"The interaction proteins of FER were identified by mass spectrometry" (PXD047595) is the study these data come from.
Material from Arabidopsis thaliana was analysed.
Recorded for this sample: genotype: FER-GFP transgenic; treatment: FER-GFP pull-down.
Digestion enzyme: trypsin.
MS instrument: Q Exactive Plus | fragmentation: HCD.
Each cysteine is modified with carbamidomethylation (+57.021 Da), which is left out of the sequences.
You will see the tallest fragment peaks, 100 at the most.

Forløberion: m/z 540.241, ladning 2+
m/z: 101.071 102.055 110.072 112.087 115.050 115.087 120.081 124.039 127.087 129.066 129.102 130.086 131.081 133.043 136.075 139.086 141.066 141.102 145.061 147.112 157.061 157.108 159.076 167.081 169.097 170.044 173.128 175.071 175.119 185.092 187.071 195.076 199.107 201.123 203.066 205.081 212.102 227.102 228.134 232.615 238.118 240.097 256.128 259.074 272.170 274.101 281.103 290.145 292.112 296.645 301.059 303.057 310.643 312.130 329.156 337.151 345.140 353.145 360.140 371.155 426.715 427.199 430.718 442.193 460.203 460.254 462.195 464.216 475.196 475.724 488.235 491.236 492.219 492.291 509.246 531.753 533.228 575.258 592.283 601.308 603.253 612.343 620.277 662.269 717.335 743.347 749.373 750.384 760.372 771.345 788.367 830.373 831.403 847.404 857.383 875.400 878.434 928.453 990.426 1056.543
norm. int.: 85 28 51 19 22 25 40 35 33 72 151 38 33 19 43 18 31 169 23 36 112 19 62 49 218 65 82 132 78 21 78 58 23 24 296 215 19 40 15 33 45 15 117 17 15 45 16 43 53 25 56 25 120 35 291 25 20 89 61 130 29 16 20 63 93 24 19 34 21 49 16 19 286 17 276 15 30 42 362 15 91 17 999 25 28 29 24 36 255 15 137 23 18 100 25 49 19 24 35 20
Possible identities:
#1 RGDYQPASDA | 99%
Mods: none
Formula: C44H66N14O18
Share of listed intensity explained: 53%
Bond coverage: 7 of 9
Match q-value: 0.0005
Measured neutral mass: 1078.467 Da
Peptide ends: one end was not made by the enzyme
Annotated peaks: 101.071 is imm(Q); 112.087 is imm(R-NH3); 136.075 is imm(Y); 187.071 is y2-H2O; 205.081 is y2; 238.118 is PAS-H2O internal; 256.128 is PAS internal; 274.101 is y3-H2O; 292.112 is y3; 310.643 is b5 2+; 312.130 is b3-NH3; 329.156 is b3; 345.140 is y4-H2O; 371.155 is PASD internal; 442.193 is y5-H2O; 460.203 is y5; 475.196 is b4-NH3; 492.219 is b4; 592.283 is a5; 603.253 is b5-NH3; 620.277 is b5; 717.335 is b6; 760.372 is a7; 771.345 is b7-NH3; 788.367 is b7; 847.404 is a8; 857.383 is b8-H2O; 875.400 is b8; 990.426 is b9